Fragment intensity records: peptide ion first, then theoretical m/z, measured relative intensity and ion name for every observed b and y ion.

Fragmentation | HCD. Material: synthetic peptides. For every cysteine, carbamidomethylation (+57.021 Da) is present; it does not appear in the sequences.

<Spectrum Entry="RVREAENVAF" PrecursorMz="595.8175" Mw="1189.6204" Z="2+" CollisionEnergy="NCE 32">
<moz>166.086 237.123 306.682 371.204 412.278 428.225 477.759 513.278 541.320 741.400 855.443 935.458 954.512 1034.526</moz>
<intensity>300 292 35 319 104 724 687 999 31 26 69 18 39 54</intensity>
<ann>"y1" "y2" "b5 2+" "b6 2+" "b3" "b7 2+" "b8 2+" "b9 2+" "b4" "b6" "b7" "y8" "b8" "y9"</ann>
</Spectrum>

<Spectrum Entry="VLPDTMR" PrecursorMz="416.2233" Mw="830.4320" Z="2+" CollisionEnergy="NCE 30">
<moz>175.119 213.160 306.159 310.147 366.689 407.207 522.234 619.287 732.371</moz>
<intensity>89 115 18 597 11 372 345 999 18</intensity>
<ann>"y1" "b2" "y2" "y5 2+" "y6 2+" "y3" "y4" "y5" "y6"</ann>
</Spectrum>

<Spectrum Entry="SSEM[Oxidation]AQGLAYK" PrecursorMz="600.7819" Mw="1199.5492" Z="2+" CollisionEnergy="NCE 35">
<moz>147.113 175.071 304.114 310.176 381.213 449.229 451.149 494.297 513.750 551.319 557.266 679.377 750.414 891.388 897.450 1026.492</moz>
<intensity>690 301 212 611 618 103 114 83 86 758 50 385 999 181 350 173</intensity>
<ann>"y1" "b2" "b3" "y2" "y3" "y8 2+" "b4" "y4" "y9 2+" "y5" "y10 2+" "y6" "y7" "b9" "y8" "y9"</ann>
</Spectrum>

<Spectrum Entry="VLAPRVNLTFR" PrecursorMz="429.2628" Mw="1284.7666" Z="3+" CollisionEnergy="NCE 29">
<moz>175.119 213.160 284.197 423.235 453.269 501.796 536.319 537.314 593.856 650.362 749.430</moz>
<intensity>67 131 8 9 11 263 13 999 496 12 26</intensity>
<ann>"y1" "b2" "b3" "y3" "y7 2+" "y8 2+" "y4" "y9 2+" "y10 2+" "y5" "y6"</ann>
</Spectrum>

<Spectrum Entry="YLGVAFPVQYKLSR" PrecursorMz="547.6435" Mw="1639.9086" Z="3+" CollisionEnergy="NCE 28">
<moz>175.119 252.169 262.151 277.155 333.700 334.176 397.730 433.245 447.264 495.790 503.330 569.324 604.843 633.848 651.350 654.377 666.393 682.888 739.430 794.452 893.520 975.530 990.573 1137.641 1208.679</moz>
<intensity>15 3 19 306 4 176 16 27 13 793 27 413 483 2 5 79 57 999 89 62 32 2 399 31 22</intensity>
<ann>"y1" "y4 2+" "y2" "b2" "y5 2+" "b3" "y6 2+" "b4" "y7 2+" "y8 2+" "y4" "y9 2+" "y10 2+" "b11 2+" "b6" "y11 2+" "y5" "y12 2+" "y13 2+" "y6" "y7" "b9" "y8" "y9" "y10"</ann>
</Spectrum>

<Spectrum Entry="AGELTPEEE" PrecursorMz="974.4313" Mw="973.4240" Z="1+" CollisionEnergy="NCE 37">
<moz>129.066 148.060 258.108 277.103 371.193 406.146 472.240 503.198 569.293 604.246 698.336</moz>
<intensity>310 348 882 220 96 104 81 999 19 98 10</intensity>
<ann>"b2" "y1" "b3" "y2" "b4" "y3" "b5" "y4" "b6" "y5" "b7"</ann>
</Spectrum>

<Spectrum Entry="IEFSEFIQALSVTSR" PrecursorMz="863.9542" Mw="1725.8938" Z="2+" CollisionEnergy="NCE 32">
<moz>175.119 243.134 262.151 363.199 390.202 431.243 462.267 477.234 549.299 606.277 662.383 733.420 753.345 861.479 866.429 974.563 1065.525 1121.631 1250.674 1337.706 1484.774</moz>
<intensity>51 661 71 217 128 14 120 82 432 111 333 519 98 999 40 636 29 642 220 355 265</intensity>
<ann>"y1" "b2" "y2" "y3" "b3" "y8 2+" "y4" "b4" "y5" "b5" "y6" "y7" "b6" "y8" "b7" "y9" "b9" "y10" "y11" "y12" "y13"</ann>
</Spectrum>

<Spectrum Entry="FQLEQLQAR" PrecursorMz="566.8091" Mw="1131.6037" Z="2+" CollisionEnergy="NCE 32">
<moz>175.119 246.156 276.134 372.704 374.215 389.218 429.246 487.299 493.275 518.261 615.357 646.320 744.400 759.404 857.484 985.543</moz>
<intensity>119 132 999 5 176 88 7 184 8 17 293 4 452 3 993 29</intensity>
<ann>"y1" "y2" "b2" "y6 2+" "y3" "b3" "y7 2+" "y4" "y8 2+" "b4" "y5" "b5" "y6" "b6" "y7" "y8"</ann>
</Spectrum>